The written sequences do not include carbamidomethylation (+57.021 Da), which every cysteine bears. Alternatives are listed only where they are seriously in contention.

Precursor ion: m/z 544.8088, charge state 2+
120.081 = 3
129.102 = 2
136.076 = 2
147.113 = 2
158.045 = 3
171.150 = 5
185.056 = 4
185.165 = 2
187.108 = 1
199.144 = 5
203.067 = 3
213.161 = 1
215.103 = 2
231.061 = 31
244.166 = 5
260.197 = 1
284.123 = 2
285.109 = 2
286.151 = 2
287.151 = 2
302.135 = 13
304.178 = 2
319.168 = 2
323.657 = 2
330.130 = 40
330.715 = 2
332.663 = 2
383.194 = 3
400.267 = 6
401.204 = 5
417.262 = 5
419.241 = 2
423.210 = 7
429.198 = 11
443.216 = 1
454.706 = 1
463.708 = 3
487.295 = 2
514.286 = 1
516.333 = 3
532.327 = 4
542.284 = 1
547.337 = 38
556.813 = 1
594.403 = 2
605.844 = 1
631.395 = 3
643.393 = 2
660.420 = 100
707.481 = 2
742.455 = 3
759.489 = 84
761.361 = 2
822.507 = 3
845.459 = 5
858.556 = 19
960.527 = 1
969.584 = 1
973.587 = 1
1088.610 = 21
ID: N(deam)DVVLFRPK
Chance of being right: 99%
Mods: deamidation on N1; Theoretical neutral mass: 1087.6026 Da; Precursor mass error: +0.4 ppm; Bonds covered: 8 of 8; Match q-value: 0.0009; Precursor neutral mass: 1087.603 Da; Stretches of unproven order: none
Matched peaks:
120.081,Imm-F
129.102,y1-H2O
147.113,y1
171.150,int VV-CO
185.165,int VL-CO
187.108,int DV-CO
199.144,int VV
203.067,a2
213.161,int VL
215.103,int DV
231.061,b2
244.166,y2
302.135,a3
304.178,int FR
330.130,b3
330.715,y5²⁺
400.267,y3
401.204,a4
417.262,int LFR
429.198,b4
487.295,y8²⁺
514.286,a5
516.333,int VLFR
542.284,b5
547.337,y4
643.393,y5-NH3
660.420,y5
759.489,y6
845.459,b7
858.556,y7
973.587,y8
1088.610,prec

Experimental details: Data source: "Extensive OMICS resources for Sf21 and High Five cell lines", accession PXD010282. The study covers Spodoptera frugiperda and Trichoplusia ni. The sample: strain: High Five; material: cells; extract: tryptic peptides, high pH reversed-phase prefractionated; method: MaxQuant Andromeda peak list, HCD FTMS. The proteins were cleaved with trypsin. The software merged each recognised isotope cluster into one peak at charge 1.